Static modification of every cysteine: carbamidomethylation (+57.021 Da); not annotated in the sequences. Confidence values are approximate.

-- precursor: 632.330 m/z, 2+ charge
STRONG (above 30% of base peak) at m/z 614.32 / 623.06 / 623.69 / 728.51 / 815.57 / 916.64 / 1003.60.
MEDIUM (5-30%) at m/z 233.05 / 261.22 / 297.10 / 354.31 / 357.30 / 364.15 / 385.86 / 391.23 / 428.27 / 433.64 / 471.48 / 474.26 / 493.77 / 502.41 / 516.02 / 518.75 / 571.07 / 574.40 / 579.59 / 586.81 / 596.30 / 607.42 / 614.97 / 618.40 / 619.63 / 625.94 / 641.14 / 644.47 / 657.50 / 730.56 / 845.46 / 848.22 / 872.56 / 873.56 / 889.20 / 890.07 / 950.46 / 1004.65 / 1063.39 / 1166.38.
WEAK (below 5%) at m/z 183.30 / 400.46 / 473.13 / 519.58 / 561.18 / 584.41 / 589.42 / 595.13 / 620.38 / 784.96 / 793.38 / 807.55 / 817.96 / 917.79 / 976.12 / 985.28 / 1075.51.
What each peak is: 357.30 = y3, 471.48 = y4, 657.50 = y6, 728.51 = y7, 815.57 = y8, 916.64 = y9, 1003.60 = y10, 502.41 = y10²⁺, 261.22 = b2, 607.42 = b6, 793.38 = b8, 589.42 = b6-H2O, 623.06 = precursor-H2O²⁺, 917.79 = y9 M+1
Candidate: PYSTSASVNPLK (90%)
Mods: none
Formula: C56H90N14O19
Calculated monoisotopic mass: 1262.6507 Da
Intensity explained: 45%
Protein's organism: Serendipita vermifera
Measured neutral mass: 1262.645 Da
Residues whose order the peaks leave open: P1-Y2, S7-V8, P10-K12

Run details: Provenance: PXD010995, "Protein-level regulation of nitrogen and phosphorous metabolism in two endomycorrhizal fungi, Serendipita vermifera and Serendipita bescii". The sample was prepared from Serendipita vermifera MAFF 305830. Protease used: trypsin. Fragment tolerance: 0.5 m/z.